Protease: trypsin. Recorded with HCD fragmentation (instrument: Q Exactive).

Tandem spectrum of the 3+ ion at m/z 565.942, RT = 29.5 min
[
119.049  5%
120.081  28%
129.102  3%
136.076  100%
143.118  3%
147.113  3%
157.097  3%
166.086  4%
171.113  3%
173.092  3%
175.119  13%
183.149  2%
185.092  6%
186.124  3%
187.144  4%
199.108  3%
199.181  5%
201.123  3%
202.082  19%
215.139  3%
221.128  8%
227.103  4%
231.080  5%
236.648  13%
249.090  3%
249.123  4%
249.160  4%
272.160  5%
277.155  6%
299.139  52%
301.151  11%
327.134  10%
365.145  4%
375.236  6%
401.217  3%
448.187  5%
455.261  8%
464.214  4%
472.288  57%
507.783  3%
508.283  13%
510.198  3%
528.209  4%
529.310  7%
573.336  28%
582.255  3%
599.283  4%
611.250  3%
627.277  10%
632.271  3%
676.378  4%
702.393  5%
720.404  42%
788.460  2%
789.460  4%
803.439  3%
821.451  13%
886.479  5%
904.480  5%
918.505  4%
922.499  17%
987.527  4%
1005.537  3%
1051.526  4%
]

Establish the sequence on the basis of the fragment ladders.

The precursor's neutral mass is 1694.804 Da, given m/z 565.942 and charge 3+.

The y series goes from the C-terminus, and its starting value is water plus a proton (19.018):
y1 175.119: +156.101 = R
y3 375.236: +200.117 = perhaps L/I + S, or T + V (order unknown)
y4 472.288: +97.052 = P
y5 573.336: +101.048 = T
y6 720.404: +147.068 = F
y7 821.451: +101.047 = T
y8 922.499: +101.048 = T
Delta (MH+ - last y): 773.31 = an open gap

b-ion series, N-terminus onward, starting at 1.007 (a proton):
b2 327.134: +326.127 = possibly Y + Y
b4 528.209: +201.075 = perhaps N + S (order unknown)
b5 627.277: +99.068 = V

The complement of y 922.499 lies 147.04 from b 627.277: M(+15.99)

So far the sequence reads (326.127 Da)(201.075 Da)VM(ox)TTFTP(200.117 Da)R, with masses in place of the unread parts.

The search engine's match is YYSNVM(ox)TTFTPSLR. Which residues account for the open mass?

326.127: YY, 326.127 by calculation
201.075: SN, 201.075 by calculation
200.117: SL, 200.116 by calculation
The whole peptide comes to 1694.797 Da, against 1694.804 measured.

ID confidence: confident, 99%
Assignments:
175.12 → y1
375.24 → y3
472.29 → y4
236.65 → y4++
573.34 → y5
720.40 → y6
821.45 → y7
922.50 → y8
327.13 → b2
528.21 → b4
627.28 → b5
455.26 → y4-NH3
702.39 → y6-H2O
803.44 → y7-H2O
904.48 → y8-H2O
1005.54 → y9-CH4SO
1051.53 → y9-H2O
510.20 → b4-H2O
299.14 → a2
599.28 → a5
157.10 → internal PS-CO
171.11 → internal TP-CO
185.09 → internal PS
199.11 → internal TP
201.12 → internal SL
202.08 → internal SN
221.13 → internal TF-CO
231.08 → internal M(ox)T-H2O
249.09 → internal M(ox)T
249.12 → internal TF
301.15 → internal SNV
365.15 → internal YSN
448.19 → internal SNVM(ox)
464.21 → internal YSNV
120.08 → imm(F)
136.08 → imm(Y)